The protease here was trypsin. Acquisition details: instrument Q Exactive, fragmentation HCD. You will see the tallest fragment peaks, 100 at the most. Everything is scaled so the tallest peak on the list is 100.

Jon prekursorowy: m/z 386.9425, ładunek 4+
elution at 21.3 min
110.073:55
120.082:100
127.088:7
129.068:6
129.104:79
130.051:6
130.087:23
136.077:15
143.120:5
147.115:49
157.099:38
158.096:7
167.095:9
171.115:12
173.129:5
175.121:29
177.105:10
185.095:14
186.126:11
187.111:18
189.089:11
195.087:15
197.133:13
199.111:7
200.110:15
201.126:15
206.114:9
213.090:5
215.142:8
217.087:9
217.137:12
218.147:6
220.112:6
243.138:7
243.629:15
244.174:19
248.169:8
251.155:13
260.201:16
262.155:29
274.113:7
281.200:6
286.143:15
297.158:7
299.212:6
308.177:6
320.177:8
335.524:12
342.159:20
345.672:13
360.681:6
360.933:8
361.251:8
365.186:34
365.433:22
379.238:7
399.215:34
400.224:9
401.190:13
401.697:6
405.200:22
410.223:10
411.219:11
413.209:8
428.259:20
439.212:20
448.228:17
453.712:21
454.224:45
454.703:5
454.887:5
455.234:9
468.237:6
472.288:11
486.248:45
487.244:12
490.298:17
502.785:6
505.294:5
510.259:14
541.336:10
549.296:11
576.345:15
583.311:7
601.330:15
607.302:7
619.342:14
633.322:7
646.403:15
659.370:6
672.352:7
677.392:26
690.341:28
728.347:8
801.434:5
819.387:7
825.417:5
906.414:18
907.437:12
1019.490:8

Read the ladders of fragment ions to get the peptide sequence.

The 4+ precursor at m/z 386.9425 corresponds to a neutral mass of 1543.741 Da.

y ions read from the C-terminal end; the starting point is water plus a proton (19.018):
y1 175.121: +156.103 = R
y2 262.155: +87.034 = S
y3 399.215: +137.060 = H
y4 486.248: +87.033 = S
y5 633.322: +147.074 = F
y6 690.341: +57.019 = G
y7 819.387: +129.046 = E
y8 906.414: +87.027 = S
y9 1019.490: +113.076 = L/I
Difference between MH+ and the last y ion: 525.26 = unidentified residues

The steps fix [525.26]LSEGFSHSR, where a mass stands for residues that they leave open. L = Leu or Ile.

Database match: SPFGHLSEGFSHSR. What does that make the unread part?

- SPFGH: calculated 525.234, observed 525.26
The peptide's calculated mass is 1543.717 Da.

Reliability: almost certain, 99%
Peaks accounted for:
mz,ion
175.12,y1
262.16,y2
399.22,y3
200.11,y3++
486.25,y4
243.63,y4++
633.32,y5
690.34,y6
345.67,y6++
819.39,y7
906.41,y8
453.71,y8++
1019.49,y9
510.26,y9++
607.30,y11++
405.20,y11+++
454.22,y12+++
185.10,b2
158.10,y1-NH3
468.24,y4-H2O
401.19,y7-H2O++
157.10,a2
308.18,int(GHL)
342.16,int(FGH)
439.21,int(PFGH)
110.07,imm. H
120.08,imm. F